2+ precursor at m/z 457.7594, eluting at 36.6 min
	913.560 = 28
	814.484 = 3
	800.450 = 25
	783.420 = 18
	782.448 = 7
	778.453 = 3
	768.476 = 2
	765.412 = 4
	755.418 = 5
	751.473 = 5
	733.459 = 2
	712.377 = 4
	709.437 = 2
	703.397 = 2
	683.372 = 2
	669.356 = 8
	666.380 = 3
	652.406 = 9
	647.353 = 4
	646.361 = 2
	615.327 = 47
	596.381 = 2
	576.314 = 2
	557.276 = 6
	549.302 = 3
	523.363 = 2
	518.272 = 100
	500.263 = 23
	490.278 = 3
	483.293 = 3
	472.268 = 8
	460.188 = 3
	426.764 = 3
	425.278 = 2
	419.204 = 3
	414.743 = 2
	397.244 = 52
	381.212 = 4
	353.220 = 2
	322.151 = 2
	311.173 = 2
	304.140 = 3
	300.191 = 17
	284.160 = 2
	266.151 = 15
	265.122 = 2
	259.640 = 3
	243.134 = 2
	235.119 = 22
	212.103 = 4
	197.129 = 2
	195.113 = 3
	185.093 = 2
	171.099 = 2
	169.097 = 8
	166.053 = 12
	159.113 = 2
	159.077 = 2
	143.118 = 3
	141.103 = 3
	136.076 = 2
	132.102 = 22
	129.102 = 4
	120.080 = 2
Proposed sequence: HPSPVPPAL
P(correct): 0.99
Other candidates: none
PTMs: none; Formula: C43H67N11O11; Monoisotopic mass: 913.5022 Da; Bonds covered: 7 of 8; Taxon: Homo sapiens; Stretches of unproven order: H1-P2
Interpreted peaks: {"y1": 132.102, "internal-PA-CO": 141.103, "internal-PA": 169.097, "internal-PS": 185.093, "internal-PP": 195.113, "internal-PV": 197.129, "b2": 235.119, "b5^2": 259.640, "internal-PPA": 266.151, "internal-SPV": 284.160, "y3": 300.191, "b3-H2O": 304.140, "b3": 322.151, "internal-PSPV": 381.212, "y4": 397.244, "b4": 419.204, "a5": 490.278, "b5-H2O": 500.263, "b5": 518.272, "b6": 615.327, "b7": 712.377, "a8": 755.418, "b8-H2O": 765.412, "b8": 783.420}

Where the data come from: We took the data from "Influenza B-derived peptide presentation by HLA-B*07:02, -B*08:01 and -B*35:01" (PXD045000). The biological material was derived from Homo sapiens. No digest: the peptides were measured without adding a protease. Acquisition instrument: Q Exactive.